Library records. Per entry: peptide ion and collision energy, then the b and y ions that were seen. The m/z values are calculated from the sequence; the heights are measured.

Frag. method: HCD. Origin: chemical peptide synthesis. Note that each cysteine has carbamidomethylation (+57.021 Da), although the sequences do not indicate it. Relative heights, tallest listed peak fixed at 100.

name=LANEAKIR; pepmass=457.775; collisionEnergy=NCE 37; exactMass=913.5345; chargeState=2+
mz,rel. int. [%],label
175.119,81,y1
185.128,32,b2
244.171,5,y4(2+)
288.203,38,y2
299.171,22,b3
308.692,7,y5(2+)
365.714,15,y6(2+)
401.233,20,y7(2+)
416.298,32,y3
428.214,4,b4
487.335,93,y4
616.378,56,y5
730.421,100,y6
801.458,51,y7

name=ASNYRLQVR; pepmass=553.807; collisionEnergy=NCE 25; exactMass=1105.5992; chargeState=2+
mz,rel. int. [%],label
159.076,11,b2
175.119,100,y1
273.119,10,b3
274.187,9,y2
402.246,14,y3
417.217,7,b7(2+)
417.751,12,y6(2+)
466.751,19,b8(2+)
474.772,5,y7(2+)
515.330,34,y4
518.288,9,y8(2+)
592.284,18,b5
705.368,5,b6
833.426,23,b7
932.495,84,b8

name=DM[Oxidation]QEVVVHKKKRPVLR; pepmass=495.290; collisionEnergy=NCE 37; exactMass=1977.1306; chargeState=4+
mz,rel. int. [%],label
175.119,61,y1
263.070,20,b2
342.242,5,y8(3+)
384.764,10,y6(2+)
387.928,47,y9(3+)
420.951,23,y10(3+)
448.811,39,y7(2+)
453.974,37,y11(3+)
484.324,11,y4
486.996,14,y12(3+)
512.859,73,y8(2+)
530.010,19,y13(3+)
581.388,100,y9(2+)
630.922,87,y10(2+)
680.457,55,y11(2+)
729.991,37,y12(2+)
794.512,12,y13(2+)

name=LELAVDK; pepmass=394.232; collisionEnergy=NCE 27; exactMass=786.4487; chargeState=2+
mz,rel. int. [%],label
147.113,9,y1
216.626,1,y4(2+)
243.134,54,b2
262.140,36,y2
273.168,1,y5(2+)
337.690,1,y6(2+)
356.218,3,b3
361.208,23,y3
427.255,1,b4
432.245,30,y4
545.329,100,y5
674.372,42,y6

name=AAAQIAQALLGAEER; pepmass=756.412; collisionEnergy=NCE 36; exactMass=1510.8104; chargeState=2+
mz,rel. int. [%],label
143.081,39,b2
175.119,26,y1
214.119,32,b3
304.162,33,y2
342.177,44,b4
394.219,1,y7(2+)
433.204,8,y3
455.261,15,b5
504.241,7,y4
526.298,6,b6
561.263,51,y5
654.357,3,b7
674.347,32,y6
725.394,4,b8
787.431,31,y7
838.478,1,b9
858.468,45,y8
986.527,40,y9
1057.564,100,y10
1170.648,36,y11
1298.706,4,y12
1369.743,2,y13

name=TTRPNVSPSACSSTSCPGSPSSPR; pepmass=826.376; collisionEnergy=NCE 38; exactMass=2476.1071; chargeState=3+
mz,rel. int. [%],label
175.119,5,y1
272.172,11,y2
359.204,15,y3
378.704,3,b7(2+)
392.701,11,y8(2+)
446.236,4,y4
470.746,4,b9(2+)
543.289,44,y5
570.299,5,b5
630.321,9,y6
669.368,14,b6
687.342,17,y7
756.400,32,b7
784.395,100,y8
940.485,5,b9
944.425,23,y9
1011.522,17,b10
1031.458,26,y10
1132.505,11,y11
1219.537,8,y12
1306.569,8,y13

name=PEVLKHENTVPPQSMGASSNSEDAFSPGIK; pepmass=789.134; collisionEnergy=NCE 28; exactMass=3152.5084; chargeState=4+
mz,rel. int. [%],label
147.113,39,y1
227.103,47,b2
326.171,22,b3
414.271,100,y4
439.255,12,b4
501.303,56,y5
519.607,15,b14(3+)
524.775,20,b9(2+)
574.309,99,b10(2+)
582.294,14,b16(3+)
648.372,39,y6
719.409,35,y7
735.391,33,b13(2+)
778.907,40,b14(2+)
834.436,79,y8
872.938,19,b16(2+)
908.457,25,b17(2+)
943.456,24,y27(3+)
947.495,27,b8
955.433,15,y19(2+)
963.478,42,y9
995.489,21,b19(2+)
1003.960,18,y20(2+)
1048.542,19,b9
1050.510,47,y10
1052.510,18,b20(2+)
1053.494,13,y21(2+)
1147.611,86,b10
1164.553,20,y11
1251.585,18,y12

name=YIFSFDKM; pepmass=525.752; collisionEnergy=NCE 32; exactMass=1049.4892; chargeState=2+
mz,rel. int. [%],label
150.058,5,y1
277.155,33,b2
278.153,35,y2
387.678,1,y6(2+)
393.180,20,y3
424.223,1,b3
444.220,1,y7(2+)
540.249,17,y4
627.281,32,y5
773.350,1,b6
774.349,100,y6
887.433,12,y7

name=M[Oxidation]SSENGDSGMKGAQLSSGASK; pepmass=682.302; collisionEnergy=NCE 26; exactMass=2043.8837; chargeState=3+
mz,rel. int. [%],label
234.145,5,y2
235.075,49,b2
322.107,7,b3
449.235,5,y5
451.149,6,b4
517.285,6,y11(2+)
536.267,18,y6
565.192,4,b5
611.316,7,y13(2+)
649.352,10,y7
654.832,42,y14(2+)
712.346,12,y15(2+)
737.241,4,b7
740.857,41,y16(2+)
777.410,11,y8
797.878,55,y17(2+)
862.399,36,y18(2+)
905.469,17,y10
905.915,100,y19(2+)
949.431,31,y20(2+)
1012.335,3,b10

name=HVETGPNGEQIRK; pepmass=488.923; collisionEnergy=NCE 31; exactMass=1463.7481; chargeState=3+
mz,rel. int. [%],label
147.113,15,y1
237.135,48,b2
272.682,10,y4(2+)
303.214,14,y2
365.714,19,y6(2+)
368.175,11,b7(2+)
396.685,19,b8(2+)
416.298,12,y3
467.225,19,b4
471.262,26,y8(2+)
499.773,16,y9(2+)
524.246,100,b5
544.357,43,y4
550.296,25,y10(2+)
614.818,45,y11(2+)
664.352,42,y12(2+)
730.421,34,y6
792.363,10,b8
844.464,21,y7
921.406,9,b9

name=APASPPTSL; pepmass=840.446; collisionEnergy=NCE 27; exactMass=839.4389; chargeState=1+
mz,rel. int. [%],label
169.097,1,b2
219.134,1,y2
240.134,1,b3
320.182,1,y3
327.166,3,b4
417.234,4,y4
424.219,4,b5
514.287,100,y5
521.272,1,b6
601.319,10,y6
622.320,3,b7
672.356,1,y7
709.352,4,b8
769.409,3,y8

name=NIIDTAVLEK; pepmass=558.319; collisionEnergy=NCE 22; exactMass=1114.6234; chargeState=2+
mz,rel. int. [%],label
147.113,1,y1
228.134,57,b2
276.155,1,y2
341.218,11,b3
389.239,3,y3
444.755,3,y8(2+)
456.245,1,b4
488.308,2,y4
501.298,3,y9(2+)
557.293,1,b5
559.345,2,y5
628.330,1,b6
660.393,5,y6
727.398,1,b7
775.420,30,y7
840.483,1,b8
888.504,100,y8
969.525,1,b9
1001.588,1,y9